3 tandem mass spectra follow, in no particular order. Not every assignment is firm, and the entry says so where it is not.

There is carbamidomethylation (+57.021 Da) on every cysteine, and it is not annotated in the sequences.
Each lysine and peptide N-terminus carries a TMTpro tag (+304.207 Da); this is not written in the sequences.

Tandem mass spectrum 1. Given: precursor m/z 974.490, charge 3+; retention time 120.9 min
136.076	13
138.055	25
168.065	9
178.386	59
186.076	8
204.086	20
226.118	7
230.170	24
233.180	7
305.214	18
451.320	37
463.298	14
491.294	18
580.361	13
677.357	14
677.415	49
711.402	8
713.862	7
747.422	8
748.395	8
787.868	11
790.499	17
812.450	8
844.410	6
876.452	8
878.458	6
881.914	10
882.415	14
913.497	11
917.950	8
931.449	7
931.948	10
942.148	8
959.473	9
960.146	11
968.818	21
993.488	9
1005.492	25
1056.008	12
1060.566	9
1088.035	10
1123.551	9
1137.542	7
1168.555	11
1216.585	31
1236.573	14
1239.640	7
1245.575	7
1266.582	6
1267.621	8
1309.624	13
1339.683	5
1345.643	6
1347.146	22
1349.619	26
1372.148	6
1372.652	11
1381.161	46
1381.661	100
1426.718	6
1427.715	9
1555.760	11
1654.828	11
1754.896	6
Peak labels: no ion series assigned
Assignment: no reliable match

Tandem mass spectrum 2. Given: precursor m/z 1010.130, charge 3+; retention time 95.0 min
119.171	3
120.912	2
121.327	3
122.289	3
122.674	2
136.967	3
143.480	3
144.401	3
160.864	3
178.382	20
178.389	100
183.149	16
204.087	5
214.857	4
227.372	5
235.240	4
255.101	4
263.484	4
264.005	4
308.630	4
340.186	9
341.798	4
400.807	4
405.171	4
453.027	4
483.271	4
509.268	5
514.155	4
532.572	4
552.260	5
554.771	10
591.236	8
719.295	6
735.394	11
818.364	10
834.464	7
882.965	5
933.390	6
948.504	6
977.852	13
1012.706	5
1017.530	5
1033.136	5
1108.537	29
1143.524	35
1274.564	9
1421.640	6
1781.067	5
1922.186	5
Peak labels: 405.171 (y3+ +RDD), 591.236 (y5+ +AD), 719.295 (y6+ +Q), 818.364 (y7+ +V), 933.390 (y8+ +D), 1143.524 (y10+ +PL), 1274.564 (y11+ +M), 1421.640 (y12+ +F), 735.394 (b4+), 834.464 (b5+ +V), 948.504 (b6+ +N), 1108.537 (b7+ +C), 340.186 (int. PIE)
Assignment: TNTNVNCPIECFMPLDVQADRDD - 99%
Modified residues: only the fixed ones
Elemental formula: C119[13C]7H199N33[15N]2O45S3

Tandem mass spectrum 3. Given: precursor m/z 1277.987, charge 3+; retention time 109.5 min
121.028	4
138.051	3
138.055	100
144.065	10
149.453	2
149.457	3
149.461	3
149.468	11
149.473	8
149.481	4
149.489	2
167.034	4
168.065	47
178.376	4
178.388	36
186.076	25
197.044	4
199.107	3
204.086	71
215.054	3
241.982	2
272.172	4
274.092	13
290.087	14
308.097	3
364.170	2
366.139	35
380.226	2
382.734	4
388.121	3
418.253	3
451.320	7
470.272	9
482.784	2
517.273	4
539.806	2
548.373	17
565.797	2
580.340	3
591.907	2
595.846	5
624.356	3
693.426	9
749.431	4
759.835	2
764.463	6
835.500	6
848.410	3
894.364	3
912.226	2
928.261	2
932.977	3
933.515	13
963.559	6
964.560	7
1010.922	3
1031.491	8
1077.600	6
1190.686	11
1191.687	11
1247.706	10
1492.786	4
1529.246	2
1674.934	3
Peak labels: 272.172 (y2+ +PR), 470.272 (y4+ +PT), 1031.491 (y9+), 580.340 (b2+ +QF), 693.426 (b3+ +I), 764.463 (b4+ +A), 835.500 (b5+ +A), 963.559 (b6+ +Q), 1077.600 (b7+ +N), 1190.686 (b8+ +L), 1247.706 (b9+ +G), 749.431 (y7-H3PO4+), 933.515 (y9-H3PO4+), 964.560 (b6+ isotope), 1191.687 (b8+ isotope)
Assignment: QFIAAQNLGPASGLPTPTSSPSSSSLPSPLS[Phospho]PTPR - 80%; alternatively QFIAAQNLGPASGLPTPTSSPSSSSLPS[Phospho]PLSPTPR - 5%
Localization is not certain.

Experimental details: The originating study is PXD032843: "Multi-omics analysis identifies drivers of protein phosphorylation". Sample origin: Mus musculus. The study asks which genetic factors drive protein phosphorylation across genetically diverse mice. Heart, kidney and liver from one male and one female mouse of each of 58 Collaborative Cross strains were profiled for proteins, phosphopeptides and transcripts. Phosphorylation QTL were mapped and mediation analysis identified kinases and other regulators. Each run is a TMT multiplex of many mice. Conditions of this sample: strain: Collaborative Cross strains (mixed in multiplex); material: kidney; treatment: fasted 6 hours; extract: Fe-NTA phosphopeptide enrichment; multiplexed samples: male and female mice of 58 Collaborative Cross strains plus pooled reference. Cleavage enzyme: trypsin. Frag. method: HCD.